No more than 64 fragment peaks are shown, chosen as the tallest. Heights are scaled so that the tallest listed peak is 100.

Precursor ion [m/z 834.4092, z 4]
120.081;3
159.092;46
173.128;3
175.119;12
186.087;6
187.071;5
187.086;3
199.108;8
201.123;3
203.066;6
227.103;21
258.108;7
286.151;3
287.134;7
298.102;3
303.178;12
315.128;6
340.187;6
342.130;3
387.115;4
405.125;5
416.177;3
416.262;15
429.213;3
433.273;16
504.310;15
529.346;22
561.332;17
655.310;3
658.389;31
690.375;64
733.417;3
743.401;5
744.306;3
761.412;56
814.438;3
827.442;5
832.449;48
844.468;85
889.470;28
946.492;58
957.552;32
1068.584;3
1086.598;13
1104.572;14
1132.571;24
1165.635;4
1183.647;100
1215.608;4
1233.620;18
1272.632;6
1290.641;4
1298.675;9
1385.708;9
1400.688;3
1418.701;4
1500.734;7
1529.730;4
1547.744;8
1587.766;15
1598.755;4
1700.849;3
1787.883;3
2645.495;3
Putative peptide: [TMTpro]-QAGEAAGGWTGQESLSDSDPEIWELLQR (99%)
PTMs: a TMTpro tag on the N-terminus; Molecular formula: C138[13C]7H221N37[15N]2O51; Calculated monoisotopic mass: 3333.6074 Da; Bond coverage: 27 of 27; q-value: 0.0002; Observed mass: 3333.608 Da; Order not shown by the fragments: none
Annotation:
1183.647 y9
844.468 y6
690.375 b4
946.492 b8
761.412 b5
832.449 b6
159.092 imm W
957.552 y7
658.389 y5
889.470 b7
1132.571 b9
529.346 y4
227.103 int PE
1233.620 b10
561.332 b3
433.273 b1
504.310 b2
1587.766 y13
416.262 y3
1104.572 a9
1086.598 y8
175.119 y1
303.178 y2
1385.708 y11
1298.675 y10
1547.744 b13
199.108 int PE-CO
1500.734 y12
287.134 int TGQ
258.108 int QE
340.187 int PEI
1272.632 b11-H2O
315.128 int GQE
186.087 int GQ
203.066 int SD
827.442 y6-NH3
187.071 int GE
743.401 b5-H2O
405.125 int SDSD
1290.641 b11
1215.608 b10-H2O
1165.635 y9-H2O
1529.730 b13-H2O
1418.701 b12
1400.688 b12-H2O
814.438 b6-H2O
416.177 int TGQE
655.310 int PEIWE
733.417 a5
286.151 y2-NH3
173.128 int SL-CO
1787.883 y15
1068.584 y8-H2O
201.123 int SL
342.130 int DPE
1700.849 y14
429.213 int EIW

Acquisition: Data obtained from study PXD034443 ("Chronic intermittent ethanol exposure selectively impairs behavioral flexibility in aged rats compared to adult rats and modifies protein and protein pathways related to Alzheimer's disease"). The sample was obtained from Rattus norvegicus. The sample: material: hippocampus; time: aged (70 weeks old at start); tmt mix: ethanol gavage and water gavage rats; fraction: 14. Digested with trypsin. Spectra were acquired on Q Exactive HF.